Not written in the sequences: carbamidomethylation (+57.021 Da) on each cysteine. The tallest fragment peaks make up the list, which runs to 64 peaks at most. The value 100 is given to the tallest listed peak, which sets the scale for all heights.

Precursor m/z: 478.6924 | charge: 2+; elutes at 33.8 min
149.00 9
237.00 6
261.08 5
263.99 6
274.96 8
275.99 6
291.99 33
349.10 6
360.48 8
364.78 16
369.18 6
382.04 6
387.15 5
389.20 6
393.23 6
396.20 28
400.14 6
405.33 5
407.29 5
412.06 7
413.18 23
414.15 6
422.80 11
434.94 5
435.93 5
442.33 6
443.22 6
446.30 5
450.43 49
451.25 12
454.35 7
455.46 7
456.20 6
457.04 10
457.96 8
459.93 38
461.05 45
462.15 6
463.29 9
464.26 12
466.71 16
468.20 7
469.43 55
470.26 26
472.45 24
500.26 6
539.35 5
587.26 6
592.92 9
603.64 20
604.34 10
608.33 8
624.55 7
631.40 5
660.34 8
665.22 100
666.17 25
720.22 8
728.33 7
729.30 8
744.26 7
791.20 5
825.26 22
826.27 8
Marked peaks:
| m/z | ion |
|---|---|
| 237.00 | y2 |
| 461.05 | y4 |
| 665.22 | y6 |
| 825.26 | y7 |
| 413.18 | y7++ |
| 291.99 | b2 |
| 349.10 | b3 |
| 720.22 | b6 |
| 791.20 | b7 |
| 396.20 | b7++ |
| 149.00 | y1-NH3 |
| 443.22 | y4-H2O |
| 274.96 | b2-NH3 |
| 263.99 | a2 |
| 469.43 | prec-H2O++ |
| 462.15 | y4 isotope |
| 666.17 | y6 isotope |
| 826.27 | y7 isotope |
Candidate: MCGFSHAF
Probability: 99%
Also possible: none in contention
PTMs: only the fixed ones
Precursor error: +2.3 ppm
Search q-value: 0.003
Residues whose order the peaks leave open: S5-H6

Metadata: Experimental condition: run type: standard; material: synthetic tryptic peptide pool. Setup: Orbitrap Fusion ETD, CID. Fragments were measured at unit resolution, so match them within 0.5 m/z. Sample: chemically synthesised peptides.